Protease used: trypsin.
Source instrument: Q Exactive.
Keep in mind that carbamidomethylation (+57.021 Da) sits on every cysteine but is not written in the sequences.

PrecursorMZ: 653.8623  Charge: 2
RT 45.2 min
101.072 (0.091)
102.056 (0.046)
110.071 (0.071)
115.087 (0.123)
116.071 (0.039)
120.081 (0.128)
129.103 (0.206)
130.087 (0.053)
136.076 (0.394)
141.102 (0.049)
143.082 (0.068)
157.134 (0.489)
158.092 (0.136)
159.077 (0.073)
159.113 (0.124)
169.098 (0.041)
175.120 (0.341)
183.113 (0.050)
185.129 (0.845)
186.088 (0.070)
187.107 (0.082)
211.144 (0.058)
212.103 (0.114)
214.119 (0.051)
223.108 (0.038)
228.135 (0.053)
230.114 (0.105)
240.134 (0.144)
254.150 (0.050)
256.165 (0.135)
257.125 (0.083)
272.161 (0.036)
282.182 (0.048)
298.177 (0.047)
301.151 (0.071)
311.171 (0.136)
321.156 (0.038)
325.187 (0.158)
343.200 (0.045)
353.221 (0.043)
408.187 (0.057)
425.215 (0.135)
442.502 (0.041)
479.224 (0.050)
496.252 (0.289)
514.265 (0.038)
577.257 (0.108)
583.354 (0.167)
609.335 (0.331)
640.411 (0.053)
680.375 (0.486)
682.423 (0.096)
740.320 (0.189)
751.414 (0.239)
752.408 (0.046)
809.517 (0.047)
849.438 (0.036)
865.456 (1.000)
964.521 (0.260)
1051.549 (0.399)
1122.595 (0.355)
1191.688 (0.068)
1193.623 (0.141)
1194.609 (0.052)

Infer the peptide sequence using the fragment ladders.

The uncharged mass of the precursor at m/z 653.8623 (2+) is 1305.710 Da.

y series, C-terminal residue first, counted from water plus a proton (19.018):
y1 175.120: +156.102 = R
y3 425.215: +250.095 = possibly S + Y
y4 496.252: +71.037 = A
y5 609.335: +113.083 = L/I
y6 680.375: +71.040 = A
y7 751.414: +71.039 = A
y8 865.456: +114.042 = N
y9 964.521: +99.065 = V
y10 1051.549: +87.028 = S
y11 1122.595: +71.046 = A
y12 1193.623: +71.028 = A
Between the last y ion and the whole peptide (MH+): 113.09 = L/I

The b ladder begins at 1.007 (a proton) and is read from the N-terminus:
b2 185.129: +184.122 = possibly A + L/I
b3 256.165: +71.036 = A
b4 343.200: +87.035 = S

Sequence with mass gaps: LAASVNAALA<250.095>R. Any L could be I.

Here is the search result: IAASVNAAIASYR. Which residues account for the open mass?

250.095: SY, 250.095 by calculation
The whole peptide comes to 1305.704 Da, against 1305.710 measured.

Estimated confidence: secure, 99%
Matched peaks: 115.087 int. AA-CO | 136.076 Y immonium | 143.082 int. AA | 157.134 a2 | 158.092 y1-NH3 | 159.077 int. AS | 159.113 int. SV-CO | 169.098 int. SV-H2O | 175.120 y1 | 185.129 b2 | 186.088 int. NA | 187.107 int. SV | 212.103 int. AAS-H2O | 214.119 int. VN | 230.114 int. AAS | 254.150 int. IAS-H2O | 256.165 b3 | 257.125 int. NAA | 272.161 int. IAS | 301.151 int. SVN | 321.156 y2-NH3 | 325.187 b4-H2O | 343.200 b4 | 408.187 y3-NH3 | 425.215 y3 | 479.224 y4-NH3 | 496.252 y4 | 609.335 y5 | 680.375 y6 | 751.414 y7 | 865.456 y8 | 964.521 y9 | 1051.549 y10 | 1122.595 y11 | 1193.623 y12